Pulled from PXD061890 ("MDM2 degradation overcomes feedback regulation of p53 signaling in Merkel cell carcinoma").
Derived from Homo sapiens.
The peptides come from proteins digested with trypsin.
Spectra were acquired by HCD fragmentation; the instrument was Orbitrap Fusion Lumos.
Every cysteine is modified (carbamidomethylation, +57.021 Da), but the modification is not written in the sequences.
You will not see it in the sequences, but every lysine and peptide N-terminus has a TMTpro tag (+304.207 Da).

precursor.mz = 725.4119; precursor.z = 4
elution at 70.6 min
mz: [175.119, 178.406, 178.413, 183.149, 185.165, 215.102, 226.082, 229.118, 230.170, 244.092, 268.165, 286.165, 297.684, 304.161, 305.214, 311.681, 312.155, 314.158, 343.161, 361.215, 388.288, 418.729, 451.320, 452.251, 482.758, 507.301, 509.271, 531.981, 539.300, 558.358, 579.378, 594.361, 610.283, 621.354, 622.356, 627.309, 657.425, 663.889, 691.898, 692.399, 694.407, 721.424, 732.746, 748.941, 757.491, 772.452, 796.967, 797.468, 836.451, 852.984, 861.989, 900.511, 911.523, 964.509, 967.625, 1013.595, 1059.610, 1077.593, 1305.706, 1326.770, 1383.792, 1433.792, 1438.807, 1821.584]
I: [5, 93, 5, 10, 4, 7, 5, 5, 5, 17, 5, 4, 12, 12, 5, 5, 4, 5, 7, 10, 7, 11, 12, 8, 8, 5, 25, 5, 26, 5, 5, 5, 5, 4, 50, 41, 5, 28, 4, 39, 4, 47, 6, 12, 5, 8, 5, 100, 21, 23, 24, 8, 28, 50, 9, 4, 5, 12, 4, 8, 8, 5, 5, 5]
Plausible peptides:
#1 M[+15.9949]GLVDQLVEPLGPGLKPPEER (99%)
PTMs: oxidation on M1 | Elemental formula: C117[13C]14H218N28[15N]4O38S | Theoretical neutral mass: 2897.6182 Da | Precursor error: +0.1 ppm | Share of listed intensity explained: 70% | Bonds covered: 16 of 20 | Protein match: Trifunctional enzyme subunit alpha, mitochondrial (HADHA, P40939) | Position in protein: 215-235 | Organism: Homo sapiens | Neutral mass: 2897.618 Da
Annotation: 175.119 = y1; 215.102 = internal VD; 229.118 = internal VE; 244.092 = internal DQ; 268.165 = internal PLG; 304.161 = y2; 305.214 = cleaved tag; 314.158 = y5 2+; 343.161 = internal VDQ; 452.251 = b1; 509.271 = b2; 531.981 = y12 3+; 558.358 = b3-CH4SO; 594.361 = a3; 610.283 = y5-NH3; 622.356 = b3; 627.309 = y5; 657.425 = b4-CH4SO; 663.889 = y9 2+; 692.399 = y10 2+; 721.424 = b4; 748.941 = y11 2+; 772.452 = b5-CH4SO; 797.468 = y12 2+; 836.451 = b5; 852.984 = y13-H2O 2+; 861.989 = y13 2+; 900.511 = b6-CH4SO; 911.523 = y14 2+; 964.509 = b6; 1013.595 = b7-CH4SO; 1059.610 = y6; 1077.593 = b7; 1305.706 = b9; 1326.770 = y9; 1383.792 = y10